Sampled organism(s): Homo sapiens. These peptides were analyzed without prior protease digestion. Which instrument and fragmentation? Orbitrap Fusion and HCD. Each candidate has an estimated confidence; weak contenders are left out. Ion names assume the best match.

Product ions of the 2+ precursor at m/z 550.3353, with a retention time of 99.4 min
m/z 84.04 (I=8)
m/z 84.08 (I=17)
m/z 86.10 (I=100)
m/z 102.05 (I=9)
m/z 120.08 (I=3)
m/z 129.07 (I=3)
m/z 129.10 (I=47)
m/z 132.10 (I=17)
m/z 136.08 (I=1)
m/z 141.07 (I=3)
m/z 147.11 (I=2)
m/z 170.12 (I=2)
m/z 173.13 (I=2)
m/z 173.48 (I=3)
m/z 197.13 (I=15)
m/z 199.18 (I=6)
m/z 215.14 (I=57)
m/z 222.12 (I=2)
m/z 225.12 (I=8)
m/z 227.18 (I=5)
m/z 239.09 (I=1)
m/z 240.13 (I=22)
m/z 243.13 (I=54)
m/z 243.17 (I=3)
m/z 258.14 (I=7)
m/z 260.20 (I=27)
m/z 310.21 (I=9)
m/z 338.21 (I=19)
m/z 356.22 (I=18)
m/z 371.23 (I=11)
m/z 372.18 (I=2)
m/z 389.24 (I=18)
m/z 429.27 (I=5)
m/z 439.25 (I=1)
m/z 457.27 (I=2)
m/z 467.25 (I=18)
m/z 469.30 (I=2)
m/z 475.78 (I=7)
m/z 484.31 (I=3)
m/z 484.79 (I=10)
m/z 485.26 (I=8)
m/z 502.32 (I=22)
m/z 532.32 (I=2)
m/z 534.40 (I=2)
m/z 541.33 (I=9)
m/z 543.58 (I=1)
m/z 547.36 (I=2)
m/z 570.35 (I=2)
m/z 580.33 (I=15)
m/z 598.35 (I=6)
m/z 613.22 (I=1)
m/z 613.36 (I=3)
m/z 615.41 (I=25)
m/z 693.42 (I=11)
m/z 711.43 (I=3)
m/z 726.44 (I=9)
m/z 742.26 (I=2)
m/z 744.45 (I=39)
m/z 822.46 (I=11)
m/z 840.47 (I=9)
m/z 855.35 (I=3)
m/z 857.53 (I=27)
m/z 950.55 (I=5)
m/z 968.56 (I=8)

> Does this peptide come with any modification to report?
Negative.

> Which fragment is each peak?
132.10: y1 +I | 260.20: y2 +K | 389.24: y3 +E | 502.32: y4 +L | 615.41: y5 +L | 744.45: y6 +E | 857.53: y7 +I | 429.27: y7²⁺ | 243.13: b2 +EL | 356.22: b3 +I | 485.26: b4 +E | 598.35: b5 +L | 711.43: b6 +L | 840.47: b7 +E | 968.56: b8 +K | 484.79: b8²⁺ | 243.17: y2-NH3 | 371.23: y3-H2O | 484.31: y4-H2O | 726.44: y6-H2O | 225.12: b2-H2O | 338.21: b3-H2O | 467.25: b4-H2O | 580.33: b5-H2O | 693.42: b6-H2O | 822.46: b7-H2O | 950.55: b8-H2O | 475.78: b8-H2O²⁺ | 102.05: a1 | 215.14: a2 | 457.27: a4 | 570.35: a5 | 541.33: p-H2O²⁺ | 199.18: int(LI-CO) | 227.18: int(LI) | 240.13: int(EK-H2O) | 258.14: int(EK) | 469.30: int(LIEL) | 84.04: Imm-E-H2O | 84.08: Imm-K-NH3 | 86.10: Imm-L/I

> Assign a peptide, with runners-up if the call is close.
  ELIELLEKI (99%)

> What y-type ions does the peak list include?
y1, y2, y3, y4, y5, y6 and y7.

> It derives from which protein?
Clathrin heavy chain 2 (CLTCL1, P53675), residues 1003 to 1011; the same sequence is also encoded elsewhere (other genes: 1).

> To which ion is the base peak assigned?
m/z 86.10 corresponds to Imm-L/I, i.e. the immonium ion of leucine or isoleucine.

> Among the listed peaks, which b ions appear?
b2, b3, b4, b5, b6, b7 and b8.